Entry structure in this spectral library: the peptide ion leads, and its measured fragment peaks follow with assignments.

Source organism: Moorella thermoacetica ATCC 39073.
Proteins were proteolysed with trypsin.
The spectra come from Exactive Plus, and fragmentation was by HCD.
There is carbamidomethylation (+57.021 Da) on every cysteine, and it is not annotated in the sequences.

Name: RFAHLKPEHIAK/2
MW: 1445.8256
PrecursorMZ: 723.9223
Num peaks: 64
110.07 38 imm H
111.12 11
129.10 47 y1-H2O
147.11 17 y1
175.12 34
196.14 11
197.13 15
204.13 48
212.10 10
214.15 79
218.15 10 y2
223.15 10
224.14 17
242.15 66
251.15 18
276.17 100
277.08 9
310.21 13
331.24 10 y3
332.23 11
337.22 10
338.21 17
340.20 46
359.20 11
364.16 9 PEH internal
466.26 12
467.26 9
468.29 16 y4
493.75 82
525.31 10
543.33 74
544.80 10
558.81 60 b9++
601.35 77
610.23 9
615.35 90 b10++
625.36 13 b5
636.87 11 y11-H2O++
650.87 55 b11++
659.86 33
674.35 11
678.31 13
682.86 31
683.36 50
683.85 9
694.39 38 y6
695.33 37
701.39 34
705.31 16
705.85 11
706.30 12
711.33 32
714.86 70
715.35 64
753.46 58 b6
816.42 54
899.45 14
963.46 9
979.54 12 b8
1028.50 16
1092.49 33
1141.57 13
1170.46 10
1205.59 13
Match confidence: firm, 99%

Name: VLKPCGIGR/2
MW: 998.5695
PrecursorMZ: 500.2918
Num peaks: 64
70.07 8 imm P
72.08 13 imm V
73.26 1
73.26 3
74.06 2
84.04 4
84.08 24 imm K-NH3
86.10 34 imm L/I
87.06 2
101.07 4
101.11 1 imm K
102.06 2
110.07 9
112.09 2 imm R-NH3
115.09 6
120.08 3
129.10 100
130.09 5
136.08 11
141.10 2
143.08 7
147.11 7
157.13 11
158.09 1 y1-NH3
169.10 2
175.12 7 y1
181.10 2
185.13 3
185.16 17 a2
186.12 2
193.10 4
200.10 3
201.12 2
213.16 5 b2
214.12 2
221.10 1
232.14 1 y2
240.13 1
242.19 8 LK internal
248.16 2
249.10 3
258.14 2
267.11 5
271.14 1
306.18 2
330.17 11 y6++
385.21 1
385.71 3
394.22 22 y7++
402.25 3 y4
404.25 2
429.76 3
450.76 2 y8++
465.28 1
562.28 4 y5
568.32 1
572.35 1
588.37 2
600.34 1
642.30 2 y6-NH3
659.33 66 y6
770.43 1
787.42 10 y7
858.50 2
Match confidence: firm, 99%